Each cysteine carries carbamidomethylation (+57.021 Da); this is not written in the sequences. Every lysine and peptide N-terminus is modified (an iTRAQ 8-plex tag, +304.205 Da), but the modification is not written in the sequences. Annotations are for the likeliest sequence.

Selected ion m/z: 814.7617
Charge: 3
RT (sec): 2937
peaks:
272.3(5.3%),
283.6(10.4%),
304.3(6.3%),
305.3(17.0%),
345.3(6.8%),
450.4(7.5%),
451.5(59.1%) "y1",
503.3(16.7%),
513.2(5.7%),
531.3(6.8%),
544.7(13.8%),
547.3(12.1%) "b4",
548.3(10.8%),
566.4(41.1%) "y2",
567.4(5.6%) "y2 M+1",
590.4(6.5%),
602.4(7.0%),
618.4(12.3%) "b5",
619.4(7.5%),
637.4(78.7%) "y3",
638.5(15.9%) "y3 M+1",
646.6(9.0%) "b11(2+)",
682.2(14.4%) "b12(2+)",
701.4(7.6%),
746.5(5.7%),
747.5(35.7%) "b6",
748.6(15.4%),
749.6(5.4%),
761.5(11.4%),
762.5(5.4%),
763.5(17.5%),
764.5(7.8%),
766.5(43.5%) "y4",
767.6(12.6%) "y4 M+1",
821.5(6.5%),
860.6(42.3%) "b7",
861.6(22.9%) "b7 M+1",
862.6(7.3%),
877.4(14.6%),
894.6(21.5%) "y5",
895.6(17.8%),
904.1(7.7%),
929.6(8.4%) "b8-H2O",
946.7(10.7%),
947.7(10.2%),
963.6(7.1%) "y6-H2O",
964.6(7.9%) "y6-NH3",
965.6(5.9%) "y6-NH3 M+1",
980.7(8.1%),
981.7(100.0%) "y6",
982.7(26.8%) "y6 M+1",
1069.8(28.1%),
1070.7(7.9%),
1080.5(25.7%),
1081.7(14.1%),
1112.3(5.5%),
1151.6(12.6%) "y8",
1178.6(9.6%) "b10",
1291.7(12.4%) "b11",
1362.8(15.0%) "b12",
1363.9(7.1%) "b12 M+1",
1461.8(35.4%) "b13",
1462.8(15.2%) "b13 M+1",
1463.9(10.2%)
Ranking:
1. GGGAAEISCALAVSQEADK (0.99)
Chemical formula: C88[13C]14H172N28[15N]2O36S
Calculated mass: 2441.2682 Da
Bonds covered: 13 of 18
Observed mass: 2441.263 Da
Specificity: one end was not made by the enzyme
Stretches of unproven order: G1-A4, S8-A10

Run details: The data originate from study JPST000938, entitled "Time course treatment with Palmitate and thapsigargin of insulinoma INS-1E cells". The sample comes from Rattus rattus. Cleavage enzyme: trypsin. Data were collected with CID fragmentation on LTQ Orbitrap Velos. Expect fragment mass errors of up to 0.5 m/z.